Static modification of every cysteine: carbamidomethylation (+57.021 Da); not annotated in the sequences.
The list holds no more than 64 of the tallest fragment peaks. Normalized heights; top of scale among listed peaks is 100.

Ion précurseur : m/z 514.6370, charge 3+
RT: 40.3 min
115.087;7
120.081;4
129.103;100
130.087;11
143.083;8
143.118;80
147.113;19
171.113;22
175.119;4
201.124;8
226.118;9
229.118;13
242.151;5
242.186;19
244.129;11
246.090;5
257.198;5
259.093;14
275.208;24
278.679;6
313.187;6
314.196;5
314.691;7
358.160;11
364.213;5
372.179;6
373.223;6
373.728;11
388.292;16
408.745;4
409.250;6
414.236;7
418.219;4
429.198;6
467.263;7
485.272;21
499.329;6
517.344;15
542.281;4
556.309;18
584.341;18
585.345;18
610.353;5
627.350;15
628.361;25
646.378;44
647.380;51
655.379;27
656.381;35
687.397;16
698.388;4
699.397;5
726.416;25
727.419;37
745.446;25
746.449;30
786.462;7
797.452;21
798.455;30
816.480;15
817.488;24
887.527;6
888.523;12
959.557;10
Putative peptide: GIDKAVAAAVEELKK (prob. 0.99)
Monoisotopic mass: 1540.8825 Da
Error: +4.3 ppm
Matched intensity: 62%
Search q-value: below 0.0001
Neutral mass: 1540.889 Da
Order taken from the database: G1-I2, D3-K4
Identified fragments: 115.09 = internal AA-CO, 129.10 = y1-H2O, 130.09 = y1-NH3, 143.08 = internal AA, 143.12 = a2, 147.11 = y1, 171.11 = b2, 201.12 = internal ID-CO, 229.12 = internal ID, 242.15 = internal AVA, 242.19 = internal LK, 244.13 = internal DK, 257.20 = y2-H2O, 259.09 = internal EE, 275.21 = y2, 313.19 = internal AVAA, 314.69 = y5-H2O++, 358.16 = internal VEE, 372.18 = internal EEL, 373.22 = y6++, 388.29 = y3, 408.75 = y7++, 414.24 = b4, 429.20 = internal AVEE, 467.26 = b5-H2O, 485.27 = b5, 499.33 = y4-H2O, 584.34 = b6, 628.36 = y5-H2O, 646.38 = y5, 655.38 = b7, 726.42 = b8, 745.45 = y6, 797.45 = b9, 816.48 = y7, 887.53 = y8

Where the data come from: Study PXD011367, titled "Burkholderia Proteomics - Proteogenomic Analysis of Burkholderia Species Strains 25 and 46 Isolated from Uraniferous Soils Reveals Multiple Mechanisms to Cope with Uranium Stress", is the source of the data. The biological material was derived from Burkholderia sp. H5.7(2011). Recorded for this sample: strain: SRS-46; genome: SAMN08567954; material: cells; treatment: untreated (no uranium); dose: 0 µM uranium; time: 1 day; medium: 4 M medium with 0.04% yeast extract. Digested with trypsin. The experiment used Q Exactive as its mass spectrometer.